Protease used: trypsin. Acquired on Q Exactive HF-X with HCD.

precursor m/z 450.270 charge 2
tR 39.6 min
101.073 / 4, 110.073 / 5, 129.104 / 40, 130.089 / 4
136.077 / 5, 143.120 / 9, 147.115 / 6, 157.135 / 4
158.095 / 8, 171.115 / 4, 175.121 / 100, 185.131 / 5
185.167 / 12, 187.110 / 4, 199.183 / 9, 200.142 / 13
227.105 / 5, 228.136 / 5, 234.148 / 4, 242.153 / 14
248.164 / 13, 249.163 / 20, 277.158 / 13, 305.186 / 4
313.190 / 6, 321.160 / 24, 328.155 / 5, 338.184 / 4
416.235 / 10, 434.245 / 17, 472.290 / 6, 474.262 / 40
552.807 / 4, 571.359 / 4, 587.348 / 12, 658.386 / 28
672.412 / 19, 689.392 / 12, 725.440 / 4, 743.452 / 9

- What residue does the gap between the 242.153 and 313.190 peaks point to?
  A residue mass of 71.037, that of alanine (A), matches the observed gap of 71.037.

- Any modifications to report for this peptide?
  No, none to report.

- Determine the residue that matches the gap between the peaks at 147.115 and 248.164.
  The separation is 101.049, consistent with threonine (T) at residue mass 101.048.

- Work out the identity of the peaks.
  101.073 a2, 129.104 y1-18, 130.089 y1-17, 147.115 y1, 242.153 b3, 248.164 y2, 313.190 b4, 328.155 internal PET, 474.262 y4, 587.348 y5, 658.386 y6

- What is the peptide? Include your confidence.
  AGIALPETK (confidence 99%)

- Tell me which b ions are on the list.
  b3 and b4.